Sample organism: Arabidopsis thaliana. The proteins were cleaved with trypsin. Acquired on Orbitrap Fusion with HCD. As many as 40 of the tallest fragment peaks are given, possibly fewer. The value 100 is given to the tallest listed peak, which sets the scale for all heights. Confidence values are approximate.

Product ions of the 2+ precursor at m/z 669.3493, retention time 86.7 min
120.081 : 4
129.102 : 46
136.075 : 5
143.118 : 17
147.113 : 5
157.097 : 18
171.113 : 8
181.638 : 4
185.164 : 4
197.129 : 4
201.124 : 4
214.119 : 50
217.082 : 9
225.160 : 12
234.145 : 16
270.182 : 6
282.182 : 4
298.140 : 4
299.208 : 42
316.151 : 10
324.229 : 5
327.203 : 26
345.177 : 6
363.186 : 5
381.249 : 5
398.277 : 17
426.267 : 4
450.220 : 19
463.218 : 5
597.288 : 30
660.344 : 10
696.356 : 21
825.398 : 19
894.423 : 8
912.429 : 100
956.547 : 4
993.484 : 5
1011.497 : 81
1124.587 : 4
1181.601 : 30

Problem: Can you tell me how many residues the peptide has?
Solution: 13 residues in total.

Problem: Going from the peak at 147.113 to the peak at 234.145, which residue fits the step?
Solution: A residue mass of 87.032, that of serine (S), matches the observed gap of 87.032.

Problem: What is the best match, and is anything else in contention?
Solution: GVGLVSEVFSESK
Probability: 0.99

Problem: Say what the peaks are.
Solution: 120.081: imm. F, 129.102: a2, 143.118: int. GL-CO, 147.113: y1, 157.097: b2, 171.113: int. GL, 214.119: b3, 217.082: int. SE, 234.145: y2, 270.182: int. VGL, 298.140: int. VSE-H2O, 299.208: a4, 316.151: int. VSE, 327.203: b4, 345.177: y3-H2O, 363.186: y3, 398.277: a5, 426.267: b5, 450.220: y4, 463.218: int. SEVF, 597.288: y5, 660.344: prec-H2O++, 696.356: y6, 825.398: y7, 894.423: y8-H2O, 912.429: y8, 993.484: y9-H2O, 1011.497: y9, 1124.587: y10, 1181.601: y11